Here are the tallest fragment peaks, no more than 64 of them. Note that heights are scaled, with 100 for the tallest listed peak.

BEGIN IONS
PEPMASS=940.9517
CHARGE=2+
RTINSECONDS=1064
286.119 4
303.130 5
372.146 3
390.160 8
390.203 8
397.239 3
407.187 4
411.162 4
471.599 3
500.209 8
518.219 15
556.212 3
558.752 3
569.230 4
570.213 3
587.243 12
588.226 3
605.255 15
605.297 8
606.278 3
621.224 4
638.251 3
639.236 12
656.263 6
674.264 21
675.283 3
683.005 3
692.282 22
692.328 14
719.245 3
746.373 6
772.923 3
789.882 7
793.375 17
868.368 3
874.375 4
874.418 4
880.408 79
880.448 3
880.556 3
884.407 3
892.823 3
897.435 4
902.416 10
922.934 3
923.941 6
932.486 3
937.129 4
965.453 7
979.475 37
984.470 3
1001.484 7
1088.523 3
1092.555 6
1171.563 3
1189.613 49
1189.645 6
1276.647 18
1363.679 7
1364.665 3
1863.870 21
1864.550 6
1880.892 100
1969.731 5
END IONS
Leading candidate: STNSQSSPIVSTSNTQSR [99%]
PTMs: none
Molecular formula: C73H125N25O33
Bond coverage: 13 of 17
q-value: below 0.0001
From protein: Flocculation protein FLO11-like (LOC113109723, A0A6P6Q6Z3)
Measured neutral mass: 1879.889 Da
Matched peaks:
- 303.130: b3
- 372.146: b4-H2O
- 390.160: b4
- 390.203: y3
- 500.209: b5-H2O
- 518.219: b5
- 587.243: b6-H2O
- 588.226: b6-NH3
- 605.255: b6
- 605.297: y5
- 674.264: b7-H2O
- 692.282: b7
- 692.328: y6
- 746.373: y14^2
- 789.882: y15^2
- 793.375: y7
- 874.418: a9
- 880.408: y8
- 884.407: b9-H2O
- 897.435: y17^2
- 902.416: b9
- 979.475: y9
- 984.470: b10-NH3
- 1001.484: b10
- 1088.523: b11
- 1092.555: y10
- 1171.563: b12-H2O
- 1189.613: y11
- 1276.647: y12
- 1363.679: y13
- 1880.892: parent

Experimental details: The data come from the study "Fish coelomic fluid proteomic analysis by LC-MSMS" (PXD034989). The proteins were cleaved with trypsin. Mass spectrometer: timsTOF Pro.